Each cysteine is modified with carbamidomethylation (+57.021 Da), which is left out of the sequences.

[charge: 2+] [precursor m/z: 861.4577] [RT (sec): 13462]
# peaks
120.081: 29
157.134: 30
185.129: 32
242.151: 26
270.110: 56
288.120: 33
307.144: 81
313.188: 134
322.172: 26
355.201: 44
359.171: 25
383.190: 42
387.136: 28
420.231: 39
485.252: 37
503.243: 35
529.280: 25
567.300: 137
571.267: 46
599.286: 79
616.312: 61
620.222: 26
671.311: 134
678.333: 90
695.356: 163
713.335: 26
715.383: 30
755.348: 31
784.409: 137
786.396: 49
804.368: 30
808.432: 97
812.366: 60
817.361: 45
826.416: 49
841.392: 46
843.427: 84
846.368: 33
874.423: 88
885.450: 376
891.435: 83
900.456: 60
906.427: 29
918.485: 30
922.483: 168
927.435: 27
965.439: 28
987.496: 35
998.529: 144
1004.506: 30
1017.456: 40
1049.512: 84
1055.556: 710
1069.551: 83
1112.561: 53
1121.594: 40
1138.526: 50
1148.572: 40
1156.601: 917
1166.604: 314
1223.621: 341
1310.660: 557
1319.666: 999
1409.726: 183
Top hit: ALQVSGPFNIQFICK
Chance of being right: 99%
Modified residues: only the fixed ones
Calculated monoisotopic mass: 1720.8971 Da
Share of listed intensity explained: 31%
Source protein: Carbamoyl phosphate synthetase II (BN1205_030630, B9QN40)
Location: 1386-1400
Protein's organism: Toxoplasma gondii
Stretches of unproven order: A1-L2, N9-I10, C14-K15
Ions assigned:
- 1310.660: y11
- 1223.621: y10
- 1166.604: y9
- 1409.726: y12
- 922.483: y7
- 695.356: y5
- 567.300: y4
- 313.188: b3
- 678.333: y5-NH3
- 1069.551: y8
- 307.144: y2
- 420.231: y3
- 185.129: b2
- 157.134: a2
- 120.081: imm. F
- 359.171: internal PFN
Probable second peptide in the scan: EASIYTGITLGEYFR [z=2] - b3 288.120, y3 485.252, y7 885.450, y8 998.529, y9 1055.556, y10 1156.601, y11 1319.666

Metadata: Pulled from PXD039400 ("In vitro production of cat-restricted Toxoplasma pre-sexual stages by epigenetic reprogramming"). Species in the dataset: Homo sapiens and Toxoplasma gondii RH. Sample details: strain: RH AP2XII-1 mAID / AP2XI-2 mAID; material: infected human foreskin fibroblast cells; genotype: AP2XII-1 and AP2XI-2 conditional double knockdown (auxin-inducible degron); treatment: indole-3-acetic acid (AP2 depletion); time: 48 h; medium: DMEM with 10% fetal bovine serum. Digestion enzyme: trypsin. Spectrometer: Q Exactive HF.